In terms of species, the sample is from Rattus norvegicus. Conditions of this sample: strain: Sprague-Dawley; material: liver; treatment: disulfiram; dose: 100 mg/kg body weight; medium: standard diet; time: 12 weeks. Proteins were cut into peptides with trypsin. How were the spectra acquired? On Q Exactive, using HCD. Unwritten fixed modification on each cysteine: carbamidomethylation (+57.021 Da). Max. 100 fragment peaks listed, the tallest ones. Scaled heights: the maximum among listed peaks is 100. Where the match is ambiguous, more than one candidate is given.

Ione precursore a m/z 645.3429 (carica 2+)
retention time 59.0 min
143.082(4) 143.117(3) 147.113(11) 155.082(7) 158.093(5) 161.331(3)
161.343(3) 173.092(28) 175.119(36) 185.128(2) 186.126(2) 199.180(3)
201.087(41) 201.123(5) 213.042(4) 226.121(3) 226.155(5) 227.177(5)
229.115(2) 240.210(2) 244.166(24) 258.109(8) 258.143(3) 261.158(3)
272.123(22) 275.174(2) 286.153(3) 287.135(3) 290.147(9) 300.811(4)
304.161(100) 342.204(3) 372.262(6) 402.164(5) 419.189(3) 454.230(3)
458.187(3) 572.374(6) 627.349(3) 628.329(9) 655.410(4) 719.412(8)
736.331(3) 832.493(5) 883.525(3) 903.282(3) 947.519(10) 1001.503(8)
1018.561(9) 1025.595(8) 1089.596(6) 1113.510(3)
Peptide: AEAADLM[Oxidation]SLKPK
Assignment confidence: firm, 99%
Mods: oxidation on M7
Formula: C55H96N14O19S
Share of listed intensity explained: 44%
Bond coverage: 9 of 11
Measured neutral mass: 1288.671 Da
Stretches of unproven order: A1-E2, S8-L9
Peak identities: 147.113 [y1]; 173.092 [a2]; 201.087 [b2]; 226.155 [y2-H2O]; 244.166 [y2]; 258.109 [int. AAD]; 272.123 [b3]; 372.262 [y3]; 458.187 [b5]; 572.374 [y5]; 655.410 [y6-CH4SO]; 719.412 [y6]; 832.493 [y7]; 883.525 [y8-CH4SO]; 947.519 [y8]; 1018.561 [y9]; 1025.595 [y10-CH4SO]; 1089.596 [y10]